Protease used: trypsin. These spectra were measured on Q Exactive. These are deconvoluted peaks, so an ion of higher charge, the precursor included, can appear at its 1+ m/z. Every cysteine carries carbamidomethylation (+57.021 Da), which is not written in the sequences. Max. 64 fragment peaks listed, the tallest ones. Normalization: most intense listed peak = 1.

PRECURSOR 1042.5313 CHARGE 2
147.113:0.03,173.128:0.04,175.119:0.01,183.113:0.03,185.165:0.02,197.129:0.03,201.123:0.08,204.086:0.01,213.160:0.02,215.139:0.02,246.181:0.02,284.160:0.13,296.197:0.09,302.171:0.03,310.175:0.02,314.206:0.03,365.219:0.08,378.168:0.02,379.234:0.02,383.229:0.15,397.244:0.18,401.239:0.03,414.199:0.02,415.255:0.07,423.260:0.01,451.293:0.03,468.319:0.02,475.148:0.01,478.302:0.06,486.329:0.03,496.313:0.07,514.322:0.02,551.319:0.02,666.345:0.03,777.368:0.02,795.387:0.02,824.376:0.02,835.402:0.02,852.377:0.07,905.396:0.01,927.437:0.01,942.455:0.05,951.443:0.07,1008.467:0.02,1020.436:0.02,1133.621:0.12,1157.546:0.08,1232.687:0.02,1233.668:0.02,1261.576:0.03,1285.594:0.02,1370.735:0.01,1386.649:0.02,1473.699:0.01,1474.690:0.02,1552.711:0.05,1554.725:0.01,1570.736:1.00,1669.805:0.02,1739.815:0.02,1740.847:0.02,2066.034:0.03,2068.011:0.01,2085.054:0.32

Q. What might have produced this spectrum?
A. LSLTVPSTQSQFEDQLYK [confident]

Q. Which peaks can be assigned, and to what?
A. {"147.113": "y_1", "310.175": "y_2", "423.260": "y_3", "551.319": "y_4", "666.345": "y_5", "795.387": "y_6", "942.455": "y_7", "1157.546": "y_9", "1285.594": "y_10", "1386.649": "y_11", "1570.736": "y_13", "1669.805": "y_14", "835.402": "y_14++", "201.123": "b_2", "314.206": "b_3", "415.255": "b_4", "514.322": "b_5", "183.113": "b_2-H2O", "296.197": "b_3-H2O", "397.244": "b_4-H2O", "496.313": "b_5-H2O", "173.128": "a_2", "486.329": "a_5", "197.129": "int. VP", "215.139": "int. LT", "284.160": "int. VPS", "302.171": "int. SLT", "401.239": "int. SLTV", "414.199": "int. PSTQ"}

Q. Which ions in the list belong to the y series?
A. y1, y2, y3, y4, y5, y6, y7, y9, y10, y11, y13 and y14.

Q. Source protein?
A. Uridylate-specific endoribonuclease (NEMVEDRAFT_v1g248296, A7T024), residues 135 to 152.

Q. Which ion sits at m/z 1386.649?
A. The peak at m/z 1386.649 belongs to y_11, i.e. the last 11 residues (TQSQFEDQLYK), charge 1+.

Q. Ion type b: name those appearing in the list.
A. b2, b3, b4 and b5.